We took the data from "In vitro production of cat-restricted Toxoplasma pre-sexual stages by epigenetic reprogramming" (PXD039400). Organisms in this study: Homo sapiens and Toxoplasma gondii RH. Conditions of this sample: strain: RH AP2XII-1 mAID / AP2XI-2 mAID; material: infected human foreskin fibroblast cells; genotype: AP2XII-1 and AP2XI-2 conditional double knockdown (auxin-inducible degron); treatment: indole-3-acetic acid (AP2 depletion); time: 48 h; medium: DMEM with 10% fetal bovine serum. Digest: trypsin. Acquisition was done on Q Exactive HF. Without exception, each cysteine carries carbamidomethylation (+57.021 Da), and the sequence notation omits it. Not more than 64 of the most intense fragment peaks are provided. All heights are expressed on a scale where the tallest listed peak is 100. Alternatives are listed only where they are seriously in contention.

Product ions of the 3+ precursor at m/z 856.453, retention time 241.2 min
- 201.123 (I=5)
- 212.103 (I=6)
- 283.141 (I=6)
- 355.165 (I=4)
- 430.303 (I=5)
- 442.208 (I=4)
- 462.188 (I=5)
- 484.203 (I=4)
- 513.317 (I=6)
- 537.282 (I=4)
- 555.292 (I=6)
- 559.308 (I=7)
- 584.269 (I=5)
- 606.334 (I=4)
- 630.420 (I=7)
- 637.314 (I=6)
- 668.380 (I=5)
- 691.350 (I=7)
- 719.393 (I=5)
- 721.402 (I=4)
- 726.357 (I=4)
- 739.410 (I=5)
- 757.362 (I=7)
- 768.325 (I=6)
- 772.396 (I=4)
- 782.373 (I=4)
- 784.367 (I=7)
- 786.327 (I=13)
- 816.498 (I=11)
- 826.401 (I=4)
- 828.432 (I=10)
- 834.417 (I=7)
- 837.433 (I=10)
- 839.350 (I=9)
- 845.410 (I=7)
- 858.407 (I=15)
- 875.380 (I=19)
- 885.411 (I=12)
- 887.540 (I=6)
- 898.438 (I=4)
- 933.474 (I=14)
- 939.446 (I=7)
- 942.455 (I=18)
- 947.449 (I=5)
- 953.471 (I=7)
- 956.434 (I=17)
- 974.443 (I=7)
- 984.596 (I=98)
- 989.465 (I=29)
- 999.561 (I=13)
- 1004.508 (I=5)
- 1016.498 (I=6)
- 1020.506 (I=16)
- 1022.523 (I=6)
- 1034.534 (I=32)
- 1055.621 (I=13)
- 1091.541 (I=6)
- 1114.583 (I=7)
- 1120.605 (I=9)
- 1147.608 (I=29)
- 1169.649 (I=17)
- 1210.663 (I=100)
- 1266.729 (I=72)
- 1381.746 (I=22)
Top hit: ETAAESNTAVVIDPNAPAWSIIAVK
Estimated confidence: 90%
Elemental formula: C114H183N29O38
Monoisotopic mass: 2566.3279 Da
Matched intensity: 56%
Backbone bonds with an ion: 11 of 24
Precursor neutral mass: 2566.337 Da
Stretches of unproven order: E1-A9, V11-I12, S20-I21, I22-K25
Peak assignments: internal SI = 201.123 | internal PN = 212.103 | internal PNA = 283.141 | b4-H2O+ = 355.165 | y4+ = 430.303 | internal PAWS = 442.208 | b5-H2O+ = 484.203 | internal PAWSI = 555.292 | y6+ = 630.420 | internal PNAPAW = 637.314 | internal PAWSII = 668.380 | y14-NH3++ = 739.410 | b8-H2O+ = 786.327 | y7+ = 816.498 | b9+ = 875.380 | y8+ = 887.540 | b10-H2O+ = 956.434 | b10+ = 974.443 | y9+ = 984.596 | y10+ = 1055.621 | y11+ = 1169.649 | y24-H2O++ = 1210.663 | y12+ = 1266.729 | y13+ = 1381.746